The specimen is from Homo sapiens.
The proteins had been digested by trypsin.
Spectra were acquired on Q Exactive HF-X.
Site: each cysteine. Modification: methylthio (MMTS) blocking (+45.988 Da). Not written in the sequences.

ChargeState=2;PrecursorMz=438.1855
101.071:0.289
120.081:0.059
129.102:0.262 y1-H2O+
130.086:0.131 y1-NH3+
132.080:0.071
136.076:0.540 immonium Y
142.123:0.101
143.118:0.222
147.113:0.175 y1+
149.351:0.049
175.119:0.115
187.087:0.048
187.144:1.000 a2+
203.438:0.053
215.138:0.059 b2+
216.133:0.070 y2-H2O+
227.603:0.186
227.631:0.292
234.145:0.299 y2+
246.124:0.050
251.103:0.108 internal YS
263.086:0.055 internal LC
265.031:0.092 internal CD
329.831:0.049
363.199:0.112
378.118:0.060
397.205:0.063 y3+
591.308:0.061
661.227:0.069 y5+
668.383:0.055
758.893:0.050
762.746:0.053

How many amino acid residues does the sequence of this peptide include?
A total of 7 residues.

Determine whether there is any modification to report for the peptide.
Negative.

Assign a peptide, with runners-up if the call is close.
1. TLCDYSK	90%